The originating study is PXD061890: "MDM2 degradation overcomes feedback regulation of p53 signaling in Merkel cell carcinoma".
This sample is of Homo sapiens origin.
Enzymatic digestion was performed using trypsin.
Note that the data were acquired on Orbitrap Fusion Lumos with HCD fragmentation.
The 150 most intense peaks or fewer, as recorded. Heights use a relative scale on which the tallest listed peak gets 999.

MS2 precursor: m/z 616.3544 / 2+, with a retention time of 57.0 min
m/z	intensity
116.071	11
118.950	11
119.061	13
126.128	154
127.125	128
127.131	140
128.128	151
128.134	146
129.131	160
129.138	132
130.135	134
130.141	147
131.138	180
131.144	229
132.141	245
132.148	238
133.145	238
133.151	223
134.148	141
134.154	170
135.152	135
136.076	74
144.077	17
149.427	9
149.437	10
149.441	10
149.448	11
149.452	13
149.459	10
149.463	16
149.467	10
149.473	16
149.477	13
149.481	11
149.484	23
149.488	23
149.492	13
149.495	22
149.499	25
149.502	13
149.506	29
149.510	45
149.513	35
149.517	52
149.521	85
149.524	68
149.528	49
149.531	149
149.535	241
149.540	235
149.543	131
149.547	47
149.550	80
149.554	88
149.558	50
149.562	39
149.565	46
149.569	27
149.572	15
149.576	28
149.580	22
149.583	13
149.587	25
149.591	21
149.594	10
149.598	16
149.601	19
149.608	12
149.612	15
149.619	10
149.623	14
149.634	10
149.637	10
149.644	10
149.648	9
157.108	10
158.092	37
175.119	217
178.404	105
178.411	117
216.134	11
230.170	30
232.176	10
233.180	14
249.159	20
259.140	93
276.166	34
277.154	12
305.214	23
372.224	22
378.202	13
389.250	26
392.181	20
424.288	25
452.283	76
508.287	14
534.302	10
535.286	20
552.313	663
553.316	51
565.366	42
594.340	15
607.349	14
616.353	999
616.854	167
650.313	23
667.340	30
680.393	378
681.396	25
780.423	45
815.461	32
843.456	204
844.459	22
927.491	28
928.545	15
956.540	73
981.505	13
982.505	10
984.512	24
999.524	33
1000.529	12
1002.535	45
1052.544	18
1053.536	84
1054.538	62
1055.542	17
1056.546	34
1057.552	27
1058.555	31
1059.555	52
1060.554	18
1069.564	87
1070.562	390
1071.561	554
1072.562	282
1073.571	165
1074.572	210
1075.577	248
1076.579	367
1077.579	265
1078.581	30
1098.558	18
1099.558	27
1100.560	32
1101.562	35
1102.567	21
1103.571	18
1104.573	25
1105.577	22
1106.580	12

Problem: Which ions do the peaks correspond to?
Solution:
- 175.119: y1 +R
- 276.166: y2 +T
- 389.250: y3 +L
- 552.313: y4 +Y
- 667.340: y5 +D
- 780.423: y6 +L
- 452.283: b1 +(+304.21)-F
- 565.366: b2 +L
- 680.393: b3 +D
- 843.456: b4 +Y
- 956.540: b5 +L
- 157.108: y1-H2O
- 158.092: y1-NH3
- 259.140: y2-NH3
- 372.224: y3-NH3
- 534.302: y4-H2O
- 535.286: y4-NH3
- 650.313: y5-NH3
- 424.288: a1
- 815.461: a4
- 928.545: a5
- 607.349: precursor-H2O++
- 616.353: precursor++
- 378.202: internal YLT
- 392.181: internal LDY
- 136.076: imm Y
- 305.214: intact tag
- 126.128: reporter ion
- 127.125: reporter ion
- 127.131: reporter ion
- 128.128: reporter ion
- 128.134: reporter ion
- 129.131: reporter ion
- 129.138: reporter ion
- 130.135: reporter ion
- 130.141: reporter ion
- 131.138: reporter ion
- 131.144: reporter ion
- 132.141: reporter ion
- 132.148: reporter ion
- 133.145: reporter ion
- 133.151: reporter ion
- 134.148: reporter ion
- 134.154: reporter ion
- 135.152: reporter ion
- 553.316: y4 isotope
- 616.854: precursor++ isotope
- 681.396: b3 isotope
- 844.459: b4 isotope

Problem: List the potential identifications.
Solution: (+304.21)-FLDYLTR
Probability correct: 0.99

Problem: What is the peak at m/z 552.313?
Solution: At m/z 552.313: y4, corresponding to the last 4 residues (YLTR), charge 1+.

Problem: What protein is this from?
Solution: RasGAP-activating-like protein 1 (RASAL1, O95294), residues 322 to 328.

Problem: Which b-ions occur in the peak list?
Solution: b1, b2, b3, b4 and b5.